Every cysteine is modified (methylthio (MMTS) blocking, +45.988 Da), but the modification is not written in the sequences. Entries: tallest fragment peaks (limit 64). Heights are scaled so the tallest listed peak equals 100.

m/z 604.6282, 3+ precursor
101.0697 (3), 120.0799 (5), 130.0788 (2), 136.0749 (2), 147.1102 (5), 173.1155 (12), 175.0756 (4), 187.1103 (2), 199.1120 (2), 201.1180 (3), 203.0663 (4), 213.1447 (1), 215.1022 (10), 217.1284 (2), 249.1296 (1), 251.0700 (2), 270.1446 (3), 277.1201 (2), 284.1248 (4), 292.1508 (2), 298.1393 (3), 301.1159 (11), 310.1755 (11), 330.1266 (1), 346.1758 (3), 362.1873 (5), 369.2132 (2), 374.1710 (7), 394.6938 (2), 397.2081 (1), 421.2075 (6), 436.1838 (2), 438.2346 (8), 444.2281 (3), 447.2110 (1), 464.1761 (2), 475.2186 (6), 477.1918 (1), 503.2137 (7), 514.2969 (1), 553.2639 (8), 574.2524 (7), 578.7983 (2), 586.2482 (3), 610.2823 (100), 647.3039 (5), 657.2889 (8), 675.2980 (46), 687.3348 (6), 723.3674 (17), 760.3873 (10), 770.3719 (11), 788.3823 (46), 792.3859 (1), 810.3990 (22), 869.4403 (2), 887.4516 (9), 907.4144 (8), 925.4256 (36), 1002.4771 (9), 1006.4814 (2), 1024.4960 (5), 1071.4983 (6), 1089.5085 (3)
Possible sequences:
  TPFEEALVDSIGDQYK 99%
Mods: none
Molecular formula: C81H122N18O29
Theoretical neutral mass: 1810.8625 Da
Mass error: +0.1 ppm
Cleavages seen: 12 of 15
Ions assigned: 147.1102 = y1 | 310.1755 = y2 | 438.2346 = y3 | 553.2639 = y4 | 610.2823 = y5 | 723.3674 = y6 | 362.1873 = y6++ | 810.3990 = y7 | 925.4256 = y8 | 1024.4960 = y9 | 346.1758 = b3 | 475.2186 = b4 | 675.2980 = b6 | 788.3823 = b7 | 887.4516 = b8 | 1002.4771 = b9 | 1089.5085 = b10 | 421.2075 = y3-NH3 | 792.3859 = y7-H2O | 907.4144 = y8-H2O | 1006.4814 = y9-H2O | 586.2482 = b5-H2O | 657.2889 = b6-H2O | 770.3719 = b7-H2O | 869.4403 = b8-H2O | 1071.4983 = b10-H2O | 647.3039 = a6 | 760.3873 = a7 | 203.0663 = int DS | 215.1022 = int VD | 277.1201 = int FE | 301.1159 = int GDQ | 330.1266 = int EEA | 374.1710 = int PFE | 464.1761 = int GDQY | 503.2137 = int PFEE | 574.2524 = int PFEEA | 687.3348 = int PFEEAL | 101.0697 = immonium Q | 120.0799 = immonium F | 136.0749 = immonium Y

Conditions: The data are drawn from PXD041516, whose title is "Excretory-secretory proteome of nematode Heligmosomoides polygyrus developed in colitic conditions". Species of origin: Heligmosomoides polygyrus bakeri. Recorded for this sample: material: excretory-secretory products; time: L4 stage (6 days post infection). Proteolysis was carried out with trypsin. Spectrometer: LTQ Orbitrap Elite.